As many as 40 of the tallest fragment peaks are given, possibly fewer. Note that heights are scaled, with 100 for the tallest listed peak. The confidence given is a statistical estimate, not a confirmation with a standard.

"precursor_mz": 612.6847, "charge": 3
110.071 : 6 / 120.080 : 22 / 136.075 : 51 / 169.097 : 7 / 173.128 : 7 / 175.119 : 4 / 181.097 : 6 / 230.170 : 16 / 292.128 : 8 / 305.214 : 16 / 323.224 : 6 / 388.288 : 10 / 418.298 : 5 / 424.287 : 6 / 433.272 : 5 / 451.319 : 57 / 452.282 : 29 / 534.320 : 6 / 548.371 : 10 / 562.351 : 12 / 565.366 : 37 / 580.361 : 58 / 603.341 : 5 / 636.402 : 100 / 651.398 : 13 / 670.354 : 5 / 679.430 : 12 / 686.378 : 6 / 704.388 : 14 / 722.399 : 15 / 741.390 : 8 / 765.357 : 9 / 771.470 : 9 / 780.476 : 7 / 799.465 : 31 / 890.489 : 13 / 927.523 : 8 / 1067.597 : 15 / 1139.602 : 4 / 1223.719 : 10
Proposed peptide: [TMTpro]-FIAYQETVEK[TMTpro]
Chance of being right: 99%
Mods: a TMTpro tag on the N-terminus and a TMTpro tag on K10 | Chemical formula: C73[13C]14H136N14[15N]4O24 | Calculated mass: 1835.0326 Da | Matched intensity: 70% | Cleavages seen: 9 of 9 | Protein: HEAT repeat-containing protein 3 (Heatr3, Q8BQM4) | Precursor neutral mass: 1835.032 Da
Ions assigned:
110.071 : 6 (?) / 120.080 : 22 (F immonium) / 136.075 : 51 (Y immonium) / 169.097 : 7 (?) / 173.128 : 7 (?) / 175.119 : 4 (?) / 181.097 : 6 (?) / 230.170 : 16 (?) / 292.128 : 8 (internal YQ) / 305.214 : 16 (cleaved tag) / 323.224 : 6 (?) / 388.288 : 10 (?) / 418.298 : 5 (?) / 424.287 : 6 (a1) / 433.272 : 5 (?) / 451.319 : 57 (y1) / 452.282 : 29 (b1) / 534.320 : 6 (?) / 548.371 : 10 (?) / 562.351 : 12 (y2-H2O) / 565.366 : 37 (b2) / 580.361 : 58 (y2) / 603.341 : 5 (?) / 636.402 : 100 (b3) / 651.398 : 13 (?) / 670.354 : 5 (?) / 679.430 : 12 (y3) / 686.378 : 6 (?) / 704.388 : 14 (?) / 722.399 : 15 (?) / 741.390 : 8 (?) / 765.357 : 9 (?) / 771.470 : 9 (a4) / 780.476 : 7 (y4) / 799.465 : 31 (b4) / 890.489 : 13 (?) / 927.523 : 8 (b5) / 1067.597 : 15 (?) / 1139.602 : 4 (b7-H2O) / 1223.719 : 10 (?)

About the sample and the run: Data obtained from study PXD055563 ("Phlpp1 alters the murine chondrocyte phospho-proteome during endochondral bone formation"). Sample from Mus musculus. The sample was digested using trypsin. Measured on Orbitrap Fusion Lumos.